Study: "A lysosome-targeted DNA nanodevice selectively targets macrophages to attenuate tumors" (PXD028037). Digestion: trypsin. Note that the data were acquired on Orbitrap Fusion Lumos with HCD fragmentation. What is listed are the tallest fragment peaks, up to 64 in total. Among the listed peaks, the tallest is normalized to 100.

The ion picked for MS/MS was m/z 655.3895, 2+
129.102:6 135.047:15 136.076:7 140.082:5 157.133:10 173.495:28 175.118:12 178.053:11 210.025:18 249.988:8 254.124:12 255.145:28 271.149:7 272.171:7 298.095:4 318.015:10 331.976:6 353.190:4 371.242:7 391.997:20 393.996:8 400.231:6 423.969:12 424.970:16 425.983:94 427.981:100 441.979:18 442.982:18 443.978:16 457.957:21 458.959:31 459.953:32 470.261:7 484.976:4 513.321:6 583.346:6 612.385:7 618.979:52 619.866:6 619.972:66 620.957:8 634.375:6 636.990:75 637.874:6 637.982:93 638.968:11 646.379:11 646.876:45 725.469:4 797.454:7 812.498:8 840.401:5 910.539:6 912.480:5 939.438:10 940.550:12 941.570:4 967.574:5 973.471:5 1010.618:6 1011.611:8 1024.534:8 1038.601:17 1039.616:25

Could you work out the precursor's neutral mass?
That works out to 1308.764 Da: (m/z − 1.00728) × 2.

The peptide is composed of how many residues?
It contains 12 residues.

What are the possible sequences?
{"NRVQSLVLGAPR": "99%"}

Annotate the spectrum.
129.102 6 ?
135.047 15 ?
136.076 7 ?
140.082 5 ?
157.133 10 ?
173.495 28 ?
175.118 12 y1
178.053 11 ?
210.025 18 ?
249.988 8 ?
254.124 12 b2-NH3
255.145 28 y2-NH3
271.149 7 b2
272.171 7 y2
298.095 4 ?
318.015 10 ?
331.976 6 ?
353.190 4 b3-NH3
371.242 7 ?
391.997 20 ?
393.996 8 ?
400.231 6 y4
423.969 12 ?
424.970 16 ?
425.983 94 ?
427.981 100 ?
441.979 18 ?
442.982 18 ?
443.978 16 ?
457.957 21 ?
458.959 31 ?
459.953 32 ?
470.261 7 ?
484.976 4 ?
513.321 6 y5
583.346 6 ?
612.385 7 y6
618.979 52 ?
619.866 6 ?
619.972 66 ?
620.957 8 ?
634.375 6 ?
636.990 75 ?
637.874 6 ?
637.982 93 ?
638.968 11 ?
646.379 11 precursor-H2O 2+
646.876 45 precursor-NH3 2+
725.469 4 y7
797.454 7 b7
812.498 8 y8
840.401 5 ?
910.539 6 b8
912.480 5 ?
939.438 10 ?
940.550 12 y9
941.570 4 ?
967.574 5 b9
973.471 5 ?
1010.618 6 ?
1011.611 8 ?
1024.534 8 ?
1038.601 17 b10
1039.616 25 y10